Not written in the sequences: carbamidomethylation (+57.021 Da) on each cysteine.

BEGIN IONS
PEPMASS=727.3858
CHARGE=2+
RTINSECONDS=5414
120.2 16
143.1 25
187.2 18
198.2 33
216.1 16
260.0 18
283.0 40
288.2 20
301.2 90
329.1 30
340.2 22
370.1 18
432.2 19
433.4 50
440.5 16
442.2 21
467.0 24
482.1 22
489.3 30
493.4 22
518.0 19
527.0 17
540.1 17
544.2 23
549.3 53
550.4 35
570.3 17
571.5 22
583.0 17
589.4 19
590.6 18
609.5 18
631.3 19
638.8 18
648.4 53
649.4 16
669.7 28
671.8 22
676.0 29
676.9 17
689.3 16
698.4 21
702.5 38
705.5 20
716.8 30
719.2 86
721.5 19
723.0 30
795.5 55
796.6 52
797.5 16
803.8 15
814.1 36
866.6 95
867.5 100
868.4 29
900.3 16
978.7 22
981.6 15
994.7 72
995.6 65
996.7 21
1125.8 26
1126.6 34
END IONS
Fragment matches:
- y2, 288.2
- y4, 549.3
- y5, 648.4
- y6, 795.5
- y7, 866.6
- y8, 994.7
- y9, 1125.8
- b3, 216.1
- b4, 329.1
- b3-H2O, 198.2
- b5-H2O, 442.2
- b6-H2O, 570.3
- a4, 301.2
- a5, 432.2
- y5-NH3 or a7, 631.3
- imm. F, 120.2
- y5 isotope, 649.4
Best candidate: GTGIMQAFVFNLR
Probability: 99%
Alternatives: -
Precursor error: +1.6 ppm
Intensity explained: 33%
Bond coverage: 8 of 12

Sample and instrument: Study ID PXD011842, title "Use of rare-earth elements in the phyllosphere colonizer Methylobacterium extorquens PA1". The sample comes from Methylorubrum extorquens PA1. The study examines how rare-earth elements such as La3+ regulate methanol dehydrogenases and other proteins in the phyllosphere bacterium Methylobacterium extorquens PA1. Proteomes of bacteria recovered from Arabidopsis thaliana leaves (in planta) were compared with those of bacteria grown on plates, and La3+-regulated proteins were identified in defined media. Conditions of this sample: strain: PA1; material: bacterial cells; setting: in planta (Arabidopsis thaliana phyllosphere). The digesting enzyme was trypsin. Instrument: Orbitrap Fusion, HCD. Low-resolution MS/MS; allow 0.5 m/z on fragment masses.